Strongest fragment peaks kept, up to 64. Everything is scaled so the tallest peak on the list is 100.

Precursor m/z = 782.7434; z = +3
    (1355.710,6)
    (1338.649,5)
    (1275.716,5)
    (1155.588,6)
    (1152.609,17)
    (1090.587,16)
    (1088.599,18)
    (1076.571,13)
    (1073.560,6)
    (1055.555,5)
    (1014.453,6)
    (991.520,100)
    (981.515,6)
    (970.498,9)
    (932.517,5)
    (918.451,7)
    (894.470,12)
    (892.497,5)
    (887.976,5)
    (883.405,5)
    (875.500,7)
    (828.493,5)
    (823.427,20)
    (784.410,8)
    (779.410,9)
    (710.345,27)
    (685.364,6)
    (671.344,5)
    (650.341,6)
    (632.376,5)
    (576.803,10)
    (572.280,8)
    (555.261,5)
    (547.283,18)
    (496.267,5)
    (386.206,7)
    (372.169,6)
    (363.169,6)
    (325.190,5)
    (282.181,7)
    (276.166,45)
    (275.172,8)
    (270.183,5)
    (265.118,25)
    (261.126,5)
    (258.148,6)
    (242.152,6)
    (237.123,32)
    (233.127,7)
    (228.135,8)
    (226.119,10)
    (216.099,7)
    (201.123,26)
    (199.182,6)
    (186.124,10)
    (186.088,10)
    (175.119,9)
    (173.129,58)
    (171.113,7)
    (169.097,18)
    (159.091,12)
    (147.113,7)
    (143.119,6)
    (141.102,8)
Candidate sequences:
1. SLGQWLQEEK[+57.0215]VPAIYGVDTR	likely, 80%
Ions assigned:
y9	991.520
a2	173.129
y2	276.166
y4-NH3²⁺	237.123
y6	710.345
b2	201.123
y7	823.427
internal-PA	169.097
y5	547.283
y10	1090.587
y8	894.470
W immonium	159.091
internal-GQ	186.088
y1	175.119
internal-PA-CO	141.102
b5	572.280
internal-PAI	282.181
b4	386.206
internal-LG	171.113
internal-LG-CO	143.119
b11	1355.710
internal-GQW	372.169
b3	258.148
internal-LQ	242.152
y18²⁺	1073.560
b6	685.364
y9²⁺	496.267
y15²⁺	887.976
y11	1275.716
b5-NH3	555.261
b11-NH3	1338.649

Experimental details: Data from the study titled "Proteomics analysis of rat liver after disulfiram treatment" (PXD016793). The sample was sourced from Rattus norvegicus. Sample details: strain: Sprague-Dawley; material: liver; treatment: disulfiram; dose: 100 mg/kg body weight; medium: standard diet; time: 12 weeks. The protease used was trypsin. The instrument was Q Exactive, and the fragmentation method was HCD.